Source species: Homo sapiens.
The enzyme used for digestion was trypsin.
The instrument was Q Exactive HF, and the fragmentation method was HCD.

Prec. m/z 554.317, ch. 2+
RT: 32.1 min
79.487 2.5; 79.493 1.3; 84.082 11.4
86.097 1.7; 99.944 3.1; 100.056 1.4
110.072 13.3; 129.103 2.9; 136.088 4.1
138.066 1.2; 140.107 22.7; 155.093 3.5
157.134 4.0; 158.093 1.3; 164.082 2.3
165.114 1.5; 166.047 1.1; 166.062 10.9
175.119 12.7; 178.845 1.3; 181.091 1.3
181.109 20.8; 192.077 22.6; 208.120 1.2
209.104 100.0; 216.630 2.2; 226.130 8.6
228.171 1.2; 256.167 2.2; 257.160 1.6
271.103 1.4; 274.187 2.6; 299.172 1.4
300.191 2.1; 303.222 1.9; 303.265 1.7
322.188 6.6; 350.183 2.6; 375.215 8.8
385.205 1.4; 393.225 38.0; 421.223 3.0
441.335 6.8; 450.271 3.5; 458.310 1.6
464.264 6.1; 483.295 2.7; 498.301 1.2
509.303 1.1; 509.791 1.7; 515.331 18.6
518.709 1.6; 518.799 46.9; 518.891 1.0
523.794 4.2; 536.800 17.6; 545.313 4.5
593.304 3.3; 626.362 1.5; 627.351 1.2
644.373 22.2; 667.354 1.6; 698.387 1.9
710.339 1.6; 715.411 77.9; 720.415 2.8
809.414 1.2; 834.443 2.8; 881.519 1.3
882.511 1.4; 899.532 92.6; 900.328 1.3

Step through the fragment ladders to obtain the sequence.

Precursor record: m/z 554.317 | charge 2+ | neutral mass 1106.619 Da.

y ions: C-terminus first, starting mass water plus a proton (19.018):
y1 175.119: +156.101 = R
y2 274.187: +99.068 = V
y 458.310: +184.123 = a gap that may be A + L/I (this step gives no order)
y 515.331: +57.021 = G
y 644.373: +129.042 = E
y 715.411: +71.038 = A
y 899.532: +184.121 = a gap that may be A + L/I (this step gives no order)
Step from the final y ion to the whole peptide (MH+): 208.09 = a gap that may be A + H (this step gives no order)

b ions: N-terminus first, starting mass one proton (1.007):
b2 209.104: +208.097 = a gap that may be A + H (this step gives no order)
b 393.225: +184.121 = a gap that may be A + L/I (this step gives no order)
b 464.264: +71.039 = A
b 593.304: +129.040 = E
b 834.443: +241.139 = a gap that may be L/I + Q (this step gives no order)
From the last b ion to the whole peptide (MH+ - H2O): 255.17 = a gap that may be R + V (this step gives no order)

Together the steps give {208.097}{184.121}AEG{184.123}VR, with each open stretch written as its mass.

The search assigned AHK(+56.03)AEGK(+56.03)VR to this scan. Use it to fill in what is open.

AH weighs 208.096, for the gap of 208.097.
K(+56.03) weighs 184.121, for the gap of 184.121.
K(+56.03) weighs 184.121, for the gap of 184.123.
Whole peptide: calculated 1106.620 Da, measured 1106.619.

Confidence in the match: 90%
Fragment ions:
  110.072 immonium H
  158.093 y1-NH3+
  175.119 y1+
  181.109 a2+
  209.104 b2+
  228.171 int(K(+56.03)A-CO)
  256.167 int(K(+56.03)A)
  257.160 y2-NH3+
  274.187 y2+
  322.188 int(HK(+56.03))
  375.215 b3-H2O+
  393.225 b3+
  450.271 y7++
  458.310 y3+
  464.264 b4+
  498.301 y4-NH3+
  509.791 y8-H2O++
  515.331 y4+
  518.799 y8++
  545.313 prec-H2O++
  593.304 b5+
  626.362 y5-H2O+
  627.351 y5-NH3+
  644.373 y5+
  698.387 y6-NH3+
  715.411 y6+
  834.443 b7+
  881.519 y7-H2O+
  882.511 y7-NH3+
  899.532 y7+